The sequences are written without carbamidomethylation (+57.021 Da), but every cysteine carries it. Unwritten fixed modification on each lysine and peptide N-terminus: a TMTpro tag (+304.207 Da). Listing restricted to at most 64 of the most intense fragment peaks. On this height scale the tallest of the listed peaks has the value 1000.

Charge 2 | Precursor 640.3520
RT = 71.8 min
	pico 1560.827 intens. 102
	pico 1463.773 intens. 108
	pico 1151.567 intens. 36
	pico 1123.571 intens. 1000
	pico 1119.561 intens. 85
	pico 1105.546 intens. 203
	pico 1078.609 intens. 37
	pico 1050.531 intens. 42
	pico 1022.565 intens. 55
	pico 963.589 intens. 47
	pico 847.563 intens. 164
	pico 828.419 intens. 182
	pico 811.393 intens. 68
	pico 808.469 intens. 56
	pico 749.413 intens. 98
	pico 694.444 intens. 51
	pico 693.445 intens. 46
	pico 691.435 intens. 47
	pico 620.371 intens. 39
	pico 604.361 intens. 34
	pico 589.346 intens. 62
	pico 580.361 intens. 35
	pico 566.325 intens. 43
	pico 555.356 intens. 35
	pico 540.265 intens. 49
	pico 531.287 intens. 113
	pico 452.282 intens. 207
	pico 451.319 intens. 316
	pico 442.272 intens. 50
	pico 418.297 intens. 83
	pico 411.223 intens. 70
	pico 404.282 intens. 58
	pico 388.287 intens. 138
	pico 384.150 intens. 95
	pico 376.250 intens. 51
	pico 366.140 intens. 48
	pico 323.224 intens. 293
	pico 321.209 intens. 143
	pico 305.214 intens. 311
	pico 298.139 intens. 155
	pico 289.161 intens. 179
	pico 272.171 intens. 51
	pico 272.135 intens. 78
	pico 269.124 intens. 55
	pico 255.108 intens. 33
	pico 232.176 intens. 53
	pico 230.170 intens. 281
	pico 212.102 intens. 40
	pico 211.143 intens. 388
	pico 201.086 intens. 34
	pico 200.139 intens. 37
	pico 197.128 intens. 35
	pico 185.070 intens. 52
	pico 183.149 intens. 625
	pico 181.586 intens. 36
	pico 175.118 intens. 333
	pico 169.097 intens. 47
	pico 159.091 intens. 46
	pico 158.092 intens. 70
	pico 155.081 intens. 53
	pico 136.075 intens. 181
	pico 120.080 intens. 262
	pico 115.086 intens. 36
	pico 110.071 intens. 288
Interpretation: FPAELENR, very strong
Cleavages seen: 5 of 7 | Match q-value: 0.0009 | Source protein: Golgin subfamily A member 7 (Golga7, Q91W53) | Organism: Mus musculus | Observed mass: 1278.689 Da | Order not fixed by the main ion series: P2-A3, L5-E6
Peaks accounted for:
	pico 1560.827 intens. 102 (?)
	pico 1463.773 intens. 108 (?)
	pico 1151.567 intens. 36 (?)
	pico 1123.571 intens. 1000 (?)
	pico 1119.561 intens. 85 (?)
	pico 1105.546 intens. 203 (?)
	pico 1078.609 intens. 37 (?)
	pico 1050.531 intens. 42 (?)
	pico 1022.565 intens. 55 (?)
	pico 963.589 intens. 47 (?)
	pico 847.563 intens. 164 (?)
	pico 828.419 intens. 182 (y(7))
	pico 811.393 intens. 68 (y(7)-NH3)
	pico 808.469 intens. 56 (?)
	pico 749.413 intens. 98 (b(4))
	pico 694.444 intens. 51 (?)
	pico 693.445 intens. 46 (?)
	pico 691.435 intens. 47 (?)
	pico 620.371 intens. 39 (b(3))
	pico 604.361 intens. 34 (?)
	pico 589.346 intens. 62 (?)
	pico 580.361 intens. 35 (?)
	pico 566.325 intens. 43 (?)
	pico 555.356 intens. 35 (?)
	pico 540.265 intens. 49 (int. PAELE)
	pico 531.287 intens. 113 (y(4))
	pico 452.282 intens. 207 (b(1))
	pico 451.319 intens. 316 (?)
	pico 442.272 intens. 50 (?)
	pico 418.297 intens. 83 (?)
	pico 411.223 intens. 70 (int. PAEL)
	pico 404.282 intens. 58 (?)
	pico 388.287 intens. 138 (?)
	pico 384.150 intens. 95 (?)
	pico 376.250 intens. 51 (?)
	pico 366.140 intens. 48 (?)
	pico 323.224 intens. 293 (?)
	pico 321.209 intens. 143 (?)
	pico 305.214 intens. 311 (whole tag)
	pico 298.139 intens. 155 (int. PAE)
	pico 289.161 intens. 179 (y(2))
	pico 272.171 intens. 51 (?)
	pico 272.135 intens. 78 (y(2)-NH3)
	pico 269.124 intens. 55 (?)
	pico 255.108 intens. 33 (?)
	pico 232.176 intens. 53 (?)
	pico 230.170 intens. 281 (?)
	pico 212.102 intens. 40 (?)
	pico 211.143 intens. 388 (?)
	pico 201.086 intens. 34 (?)
	pico 200.139 intens. 37 (?)
	pico 197.128 intens. 35 (?)
	pico 185.070 intens. 52 (?)
	pico 183.149 intens. 625 (?)
	pico 181.586 intens. 36 (?)
	pico 175.118 intens. 333 (y(1))
	pico 169.097 intens. 47 (?)
	pico 159.091 intens. 46 (?)
	pico 158.092 intens. 70 (y(1)-NH3)
	pico 155.081 intens. 53 (?)
	pico 136.075 intens. 181 (?)
	pico 120.080 intens. 262 (imm(F))
	pico 115.086 intens. 36 (?)
	pico 110.071 intens. 288 (?)

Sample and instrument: Sample: Mus musculus. Sample details: material: chondrocytes; extract: total protein (unenriched); fraction: 12. Enzymatic digestion was performed using trypsin. The instrument was Orbitrap Fusion Lumos.